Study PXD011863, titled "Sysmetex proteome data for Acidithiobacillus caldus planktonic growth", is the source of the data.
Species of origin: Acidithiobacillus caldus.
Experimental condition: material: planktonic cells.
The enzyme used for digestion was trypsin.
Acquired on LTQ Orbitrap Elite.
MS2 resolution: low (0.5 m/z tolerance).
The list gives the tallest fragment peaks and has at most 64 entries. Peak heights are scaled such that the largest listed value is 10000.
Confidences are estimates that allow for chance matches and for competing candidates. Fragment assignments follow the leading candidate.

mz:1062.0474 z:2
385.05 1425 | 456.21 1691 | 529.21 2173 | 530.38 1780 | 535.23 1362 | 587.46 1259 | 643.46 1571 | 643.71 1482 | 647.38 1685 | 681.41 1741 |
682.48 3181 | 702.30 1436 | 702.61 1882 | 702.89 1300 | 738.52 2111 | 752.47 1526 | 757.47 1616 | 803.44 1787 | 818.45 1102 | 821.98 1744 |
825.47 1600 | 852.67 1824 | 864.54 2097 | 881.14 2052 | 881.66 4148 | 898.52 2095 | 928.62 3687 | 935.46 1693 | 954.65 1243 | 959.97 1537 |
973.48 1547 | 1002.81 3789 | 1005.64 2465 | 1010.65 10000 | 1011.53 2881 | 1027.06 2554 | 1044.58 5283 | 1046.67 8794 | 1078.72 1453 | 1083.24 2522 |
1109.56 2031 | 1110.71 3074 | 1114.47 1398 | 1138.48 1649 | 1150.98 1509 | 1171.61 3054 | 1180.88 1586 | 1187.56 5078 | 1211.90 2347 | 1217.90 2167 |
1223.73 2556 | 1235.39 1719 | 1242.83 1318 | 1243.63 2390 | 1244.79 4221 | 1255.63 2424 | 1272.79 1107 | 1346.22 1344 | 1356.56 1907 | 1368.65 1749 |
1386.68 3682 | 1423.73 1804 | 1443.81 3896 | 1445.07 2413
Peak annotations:
| m/z | ion |
|---|---|
| 682.48 | y(5) |
| 928.62 | y(7) +FV |
| 1114.47 | y(9) +GE |
| 1171.61 | y(10) +G |
| 1242.83 | y(11) +A |
| 681.41 | b(6) |
| 752.47 | b(7) +A |
| 881.66 | b(8) +E |
| 864.54 | b(8)-NH3 |
| 935.46 | b(9)-NH3 |
| 1423.73 | b(14)-H2O |
| 535.23 | y(4) or b(5)-H2O |
Possible identities:
* NPLLDQAEAGGEFVFFIQK	90%
Modifications: none
Chemical formula: C99H147N23O29
Calculated monoisotopic mass: 2122.0735 Da
Precursor mass error: +3.2 ppm
Explained intensity: 18%
Protein match: Preprotein translocase subunit TatC (BAE27_00980, A0A1E7YRG2)
Protein positions: 57-75
Taxon: Acidithiobacillus caldus
Precursor neutral mass: 2122.080 Da
Stretches of unproven order: N1-Q6, G11-E12, F13-V14, F15-K19